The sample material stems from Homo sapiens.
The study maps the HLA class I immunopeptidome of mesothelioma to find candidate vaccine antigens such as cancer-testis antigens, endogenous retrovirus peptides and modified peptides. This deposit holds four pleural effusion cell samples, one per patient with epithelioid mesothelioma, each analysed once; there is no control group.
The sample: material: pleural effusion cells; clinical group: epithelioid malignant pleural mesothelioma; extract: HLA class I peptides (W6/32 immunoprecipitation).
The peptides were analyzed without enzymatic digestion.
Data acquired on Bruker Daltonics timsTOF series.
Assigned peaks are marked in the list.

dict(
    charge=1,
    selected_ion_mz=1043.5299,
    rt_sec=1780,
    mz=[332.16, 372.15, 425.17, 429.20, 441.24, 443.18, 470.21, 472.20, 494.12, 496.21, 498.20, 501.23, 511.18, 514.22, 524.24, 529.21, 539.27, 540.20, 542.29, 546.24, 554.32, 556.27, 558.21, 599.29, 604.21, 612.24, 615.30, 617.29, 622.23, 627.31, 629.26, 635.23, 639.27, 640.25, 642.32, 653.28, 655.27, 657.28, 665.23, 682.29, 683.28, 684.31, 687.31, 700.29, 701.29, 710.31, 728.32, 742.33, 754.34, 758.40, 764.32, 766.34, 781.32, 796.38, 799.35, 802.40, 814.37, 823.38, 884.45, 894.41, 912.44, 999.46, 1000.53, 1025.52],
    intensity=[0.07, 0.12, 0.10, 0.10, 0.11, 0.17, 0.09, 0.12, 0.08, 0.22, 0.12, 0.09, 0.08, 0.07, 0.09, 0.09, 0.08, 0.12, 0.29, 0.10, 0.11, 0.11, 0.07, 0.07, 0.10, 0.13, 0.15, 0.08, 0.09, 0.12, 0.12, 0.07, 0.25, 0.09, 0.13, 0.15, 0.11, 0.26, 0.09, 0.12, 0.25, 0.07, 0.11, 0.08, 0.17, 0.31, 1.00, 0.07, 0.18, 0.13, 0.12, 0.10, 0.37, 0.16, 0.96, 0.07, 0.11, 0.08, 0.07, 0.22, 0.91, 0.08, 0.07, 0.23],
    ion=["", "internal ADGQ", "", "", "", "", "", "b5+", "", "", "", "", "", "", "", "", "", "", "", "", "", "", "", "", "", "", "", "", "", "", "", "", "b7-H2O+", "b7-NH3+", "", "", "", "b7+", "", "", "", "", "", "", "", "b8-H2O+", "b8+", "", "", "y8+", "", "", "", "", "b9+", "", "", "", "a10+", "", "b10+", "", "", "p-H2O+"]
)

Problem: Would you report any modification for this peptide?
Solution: No, none.

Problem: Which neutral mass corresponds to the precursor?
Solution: 1042.523 Da, calculated as (m/z − 1.00728) × 1.

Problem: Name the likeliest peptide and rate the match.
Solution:
1) GEVADGQAALL | 99%

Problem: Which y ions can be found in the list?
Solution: y8.

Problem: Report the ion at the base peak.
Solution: At m/z 728.32 the ion is b8+, which denotes the first 8 residues (GEVADGQA), charge 1+.